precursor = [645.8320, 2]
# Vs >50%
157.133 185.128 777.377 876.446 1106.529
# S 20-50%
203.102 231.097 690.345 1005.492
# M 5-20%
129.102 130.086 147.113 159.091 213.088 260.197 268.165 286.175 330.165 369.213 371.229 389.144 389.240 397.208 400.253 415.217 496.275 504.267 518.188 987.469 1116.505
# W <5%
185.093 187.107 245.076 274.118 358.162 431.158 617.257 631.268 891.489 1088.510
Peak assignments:
y1-H2O 129.102
y1-NH3 130.086
y1 147.113
a2 157.133
Imm-W 159.091
b2 185.128
VS internal 187.107
TE-CO internal 203.102
TE-H2O internal 213.088
TE internal 231.097
DE internal 245.076
y2 260.197
b3-H2O 268.165
SW internal 274.118
b3 286.175
TEV internal 330.165
DEI internal 358.162
y3-H2O 371.229
SWD internal 389.144
y3 389.240
b4-H2O 397.208
b4 415.217
WDE internal 431.158
b5-H2O 496.275
y4 504.267
SWDE internal 518.188
y5 690.345
y6 777.377
y7 876.446
y8-H2O 987.469
y8 1005.492
y9 1106.529
Peptide candidates: {"ALTEVSWDEIK": "99%"}
Modifications: none; Formula: C58H91N13O20; Calculated monoisotopic mass: 1289.6503 Da; Error: -0.7 ppm; Bonds covered: 9 of 10; From protein: SEC7 domain-containing protein (SMACR_09048, A0A8S8ZE57); Precursor neutral mass: 1289.649 Da

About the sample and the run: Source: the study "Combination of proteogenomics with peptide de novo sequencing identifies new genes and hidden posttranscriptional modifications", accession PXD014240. The sample was obtained from Sordaria macrospora. Experimental condition: strain: R19027 (wild type); genotype: wild type; genome: PRJNA391581; material: mycelium; time: 7 days; medium: BMM liquid medium; method: trypsin digestion, pH 8. The enzyme used for digestion was trypsin.